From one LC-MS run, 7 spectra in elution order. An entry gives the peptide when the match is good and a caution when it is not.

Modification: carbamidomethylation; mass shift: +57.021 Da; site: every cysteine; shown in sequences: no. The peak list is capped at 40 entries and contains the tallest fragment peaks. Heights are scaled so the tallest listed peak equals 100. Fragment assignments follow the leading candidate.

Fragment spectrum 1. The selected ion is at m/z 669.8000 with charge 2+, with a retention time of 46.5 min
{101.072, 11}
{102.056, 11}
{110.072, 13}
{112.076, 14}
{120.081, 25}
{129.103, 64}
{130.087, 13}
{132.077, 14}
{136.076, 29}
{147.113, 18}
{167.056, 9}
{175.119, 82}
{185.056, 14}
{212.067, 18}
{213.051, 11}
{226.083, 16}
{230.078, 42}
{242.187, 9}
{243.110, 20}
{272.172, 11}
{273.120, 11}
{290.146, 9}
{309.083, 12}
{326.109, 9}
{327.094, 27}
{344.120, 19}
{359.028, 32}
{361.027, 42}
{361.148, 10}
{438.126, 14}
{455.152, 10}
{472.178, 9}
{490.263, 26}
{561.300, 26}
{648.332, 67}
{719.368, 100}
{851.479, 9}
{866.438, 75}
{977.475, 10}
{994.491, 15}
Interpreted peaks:
* 175.119 = y1
* 290.146 = y2
* 490.263 = y4
* 561.300 = y5
* 648.332 = y6
* 719.368 = y7
* 866.438 = y8
* 994.491 = y9
* 230.078 = b2
* 344.120 = b3
* 472.178 = b4
* 273.120 = y2-NH3
* 977.475 = y9-NH3
* 212.067 = b2-H2O
* 213.051 = b2-NH3
* 326.109 = b3-H2O
* 327.094 = b3-NH3
* 455.152 = b4-NH3
* 243.110 = int(NQ)
* 101.072 = imm Q
* 120.081 = imm F
Assignment: DNNQFASASLDR picked at isotope +1
Assignment confidence: probable, 85%
Other candidates: DNNQ[Deamidated]FASASLDR, unlikely, 5%

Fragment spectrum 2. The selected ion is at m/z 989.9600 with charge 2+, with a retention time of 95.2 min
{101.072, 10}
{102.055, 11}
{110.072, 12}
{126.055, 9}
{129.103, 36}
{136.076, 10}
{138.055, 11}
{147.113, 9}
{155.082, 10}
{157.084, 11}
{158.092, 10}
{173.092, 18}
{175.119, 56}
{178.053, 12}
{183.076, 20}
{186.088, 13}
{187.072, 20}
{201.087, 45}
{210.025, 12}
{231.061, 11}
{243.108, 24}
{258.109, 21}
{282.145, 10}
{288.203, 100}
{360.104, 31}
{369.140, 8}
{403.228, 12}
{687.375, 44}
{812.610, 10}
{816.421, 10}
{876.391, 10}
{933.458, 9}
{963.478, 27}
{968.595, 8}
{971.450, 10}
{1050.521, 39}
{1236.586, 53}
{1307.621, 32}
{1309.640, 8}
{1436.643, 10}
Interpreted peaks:
* 175.119 = y1
* 288.203 = y2
* 403.228 = y3
* 687.375 = y6
* 816.421 = y7
* 1050.521 = y9
* 1236.586 = y11
* 1307.621 = y12
* 201.087 = b2
* 158.092 = y1-NH3
* 183.076 = b2-H2O
* 282.145 = b3-H2O
* 102.055 = a1
* 173.092 = a2
* 186.088 = int(GQ)
* 187.072 = int(GE)
* 243.108 = int(GGQ)
* 258.109 = int(QE)
* 101.072 = imm Q
Assignment: EAVGGQEAGESFEGQVDLR picked at isotope +1
Assignment confidence: probable, 85%

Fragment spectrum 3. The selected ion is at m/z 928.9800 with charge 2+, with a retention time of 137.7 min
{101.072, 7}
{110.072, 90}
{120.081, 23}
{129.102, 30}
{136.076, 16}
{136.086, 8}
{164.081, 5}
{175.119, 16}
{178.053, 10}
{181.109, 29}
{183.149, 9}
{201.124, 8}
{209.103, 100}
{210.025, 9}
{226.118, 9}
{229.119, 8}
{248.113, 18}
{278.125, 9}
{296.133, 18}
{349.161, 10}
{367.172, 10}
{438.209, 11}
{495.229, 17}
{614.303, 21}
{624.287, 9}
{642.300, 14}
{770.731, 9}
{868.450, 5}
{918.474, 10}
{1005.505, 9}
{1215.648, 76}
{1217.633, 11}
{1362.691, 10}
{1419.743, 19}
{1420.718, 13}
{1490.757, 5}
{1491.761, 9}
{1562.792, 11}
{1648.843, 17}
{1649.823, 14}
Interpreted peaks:
* 175.119 = y1
* 918.474 = y9
* 1005.505 = y10
* 1215.648 = y12
* 1419.743 = y14
* 1490.757 = y15
* 1648.843 = y17
* 209.103 = b2
* 296.133 = b3
* 367.172 = b4
* 438.209 = b5
* 495.229 = b6
* 642.300 = b7
* 278.125 = b3-H2O
* 349.161 = b4-H2O
* 624.287 = b7-H2O
* 181.109 = a2
* 614.303 = a7
* 201.124 = int(LS)
* 110.072 = imm H
* 120.081 = imm F
* 1491.761 = y15 isotope
Assignment: HASAAGFPLSGAASWTLGR
Assignment confidence: probable, 90%

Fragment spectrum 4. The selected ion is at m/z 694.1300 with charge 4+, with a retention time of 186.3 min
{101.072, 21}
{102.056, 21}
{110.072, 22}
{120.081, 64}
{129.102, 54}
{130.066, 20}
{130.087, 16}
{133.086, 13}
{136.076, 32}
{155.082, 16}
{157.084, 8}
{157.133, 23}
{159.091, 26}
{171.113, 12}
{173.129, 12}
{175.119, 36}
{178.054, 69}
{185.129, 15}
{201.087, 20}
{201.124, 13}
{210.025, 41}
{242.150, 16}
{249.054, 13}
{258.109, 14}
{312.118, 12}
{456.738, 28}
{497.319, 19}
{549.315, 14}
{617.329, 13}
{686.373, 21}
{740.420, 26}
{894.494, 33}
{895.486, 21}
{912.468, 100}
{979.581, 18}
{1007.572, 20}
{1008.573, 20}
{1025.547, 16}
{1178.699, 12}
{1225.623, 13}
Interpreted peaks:
* 175.119 = y1
* 549.315 = y5
* 686.373 = y6
* 912.468 = y8
* 456.738 = y8²⁺
* 1025.547 = y9
* 1225.623 = y11
* 497.319 = b4
* 740.420 = b6
* 894.494 = b8
* 1007.572 = b9
* 979.581 = a9
* 155.082 = int(GP)
* 157.133 = int(AL-CO)
* 171.113 = int(GL)
* 185.129 = int(AL)
* 201.087 = int(EA)
* 242.150 = int(LQ)
* 258.109 = int(QE)
* 101.072 = imm Q
* 102.056 = imm E
* 110.072 = imm H
* 120.081 = imm F
* 159.091 = imm W
* 1008.573 = b9 isotope
Assignment: RLVQWGPGLVALQEAEIPEHFGAVR picked at isotope +1
Assignment confidence: probable, 90%

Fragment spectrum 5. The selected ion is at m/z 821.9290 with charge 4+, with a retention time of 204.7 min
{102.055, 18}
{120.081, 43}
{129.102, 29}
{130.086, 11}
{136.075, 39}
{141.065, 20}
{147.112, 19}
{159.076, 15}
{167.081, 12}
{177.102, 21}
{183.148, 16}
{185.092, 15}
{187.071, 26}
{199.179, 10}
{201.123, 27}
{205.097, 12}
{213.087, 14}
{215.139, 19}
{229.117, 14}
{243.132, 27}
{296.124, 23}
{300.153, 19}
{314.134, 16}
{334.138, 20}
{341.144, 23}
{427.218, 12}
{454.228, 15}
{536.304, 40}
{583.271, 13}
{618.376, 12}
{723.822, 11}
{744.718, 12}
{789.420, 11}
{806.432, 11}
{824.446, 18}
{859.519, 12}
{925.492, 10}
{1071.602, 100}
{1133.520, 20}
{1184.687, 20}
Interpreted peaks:
* 147.112 = y1
* 618.376 = y5
* 859.519 = y7
* 1071.602 = y9
* 536.304 = y9²⁺
* 1184.687 = y10
* 187.071 = b2
* 300.153 = b3
* 129.102 = y1-H2O
* 130.086 = y1-NH3
* 159.076 = a2
* 296.124 = int(PSE-H2O)
* 314.134 = int(PSE)
* 341.144 = int(PDQ)
* 427.218 = int(PSEL)
* 454.228 = int(LPDQ)
* 583.271 = int(PDQIE)
* 102.055 = imm E
* 120.081 = imm F
Assignment: ADLESESFRPNLSDPSELLLPDQIEKLTK
Assignment confidence: probable, 90%

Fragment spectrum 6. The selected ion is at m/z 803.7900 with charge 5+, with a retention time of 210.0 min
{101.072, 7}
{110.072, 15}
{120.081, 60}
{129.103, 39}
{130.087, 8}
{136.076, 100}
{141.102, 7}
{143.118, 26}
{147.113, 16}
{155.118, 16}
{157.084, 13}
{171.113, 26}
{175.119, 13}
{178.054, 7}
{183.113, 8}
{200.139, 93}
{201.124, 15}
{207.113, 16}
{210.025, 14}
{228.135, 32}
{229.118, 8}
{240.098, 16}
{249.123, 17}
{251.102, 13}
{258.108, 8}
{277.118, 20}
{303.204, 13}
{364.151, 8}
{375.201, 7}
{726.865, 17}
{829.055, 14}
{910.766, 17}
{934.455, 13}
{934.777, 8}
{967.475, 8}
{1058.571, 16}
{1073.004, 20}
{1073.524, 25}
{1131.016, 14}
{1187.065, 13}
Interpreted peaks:
* 147.113 = y1
* 303.204 = y3
* 1058.571 = y10
* 726.865 = y14²⁺
* 1073.004 = y20²⁺
* 1187.065 = y22²⁺
* 228.135 = b2
* 375.201 = b3
* 129.103 = y1-H2O
* 130.087 = y1-NH3
* 200.139 = a2
* 143.118 = int(VA-CO)
* 171.113 = int(VA)
* 201.124 = int(VE-CO)
* 229.118 = int(VE)
* 240.098 = int(EQ-H2O)
* 249.123 = int(FE-CO)
* 258.108 = int(EQ)
* 277.118 = int(FE)
* 364.151 = int(FES)
* 101.072 = imm Q
* 110.072 = imm H
* 120.081 = imm F
* 136.076 = imm Y
Assignment: NIFESFVDYVAVEQLDGDNKYDAGEHGLQEAEKGVK picked at isotope +1
Assignment confidence: possible, 60%

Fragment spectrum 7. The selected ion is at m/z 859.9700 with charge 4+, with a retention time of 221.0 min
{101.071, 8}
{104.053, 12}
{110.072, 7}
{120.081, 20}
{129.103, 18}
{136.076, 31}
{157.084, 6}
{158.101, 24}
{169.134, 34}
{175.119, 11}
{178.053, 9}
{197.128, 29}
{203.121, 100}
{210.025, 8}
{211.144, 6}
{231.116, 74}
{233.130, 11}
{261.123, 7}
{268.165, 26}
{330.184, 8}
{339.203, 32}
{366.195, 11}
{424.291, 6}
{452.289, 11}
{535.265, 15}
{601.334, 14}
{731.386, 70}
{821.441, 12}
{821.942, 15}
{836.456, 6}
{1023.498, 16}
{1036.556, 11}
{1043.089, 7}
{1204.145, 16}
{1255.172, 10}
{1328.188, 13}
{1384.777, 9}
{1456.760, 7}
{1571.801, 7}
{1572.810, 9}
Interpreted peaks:
* 175.119 = y1
* 535.265 = y4
* 731.386 = y6
* 366.195 = y6²⁺
* 1023.498 = y8
* 1204.145 = y20²⁺
* 1328.188 = y22²⁺
* 231.116 = b2
* 330.184 = b3
* 203.121 = a2
* 169.134 = int(VP-CO)
* 197.128 = int(VP)
* 211.144 = int(PL)
* 268.165 = int(PVA)
* 339.203 = int(PIQ)
* 452.289 = int(PVAAL)
* 101.071 = imm Q
* 104.053 = imm M
* 120.081 = imm F
* 136.076 = imm Y
Assignment: MVVPVAALFTPLKERPDLPPIQYEPVLCSR picked at isotope +1
Assignment confidence: probable, 90%

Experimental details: Origin (species): Homo sapiens. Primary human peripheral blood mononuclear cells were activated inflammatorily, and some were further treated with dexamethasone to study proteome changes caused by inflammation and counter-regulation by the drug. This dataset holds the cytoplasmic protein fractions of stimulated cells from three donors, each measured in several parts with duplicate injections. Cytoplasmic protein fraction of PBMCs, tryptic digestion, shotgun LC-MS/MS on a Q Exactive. Sample conditions: material: peripheral blood mononuclear cells; treatment: inflammatory stimulation; extract: cytoplasmic protein fraction; method: Q Exactive, shotgun LC-MS/MS. Enzyme used for proteolysis: trypsin. Fragmentation type: HCD.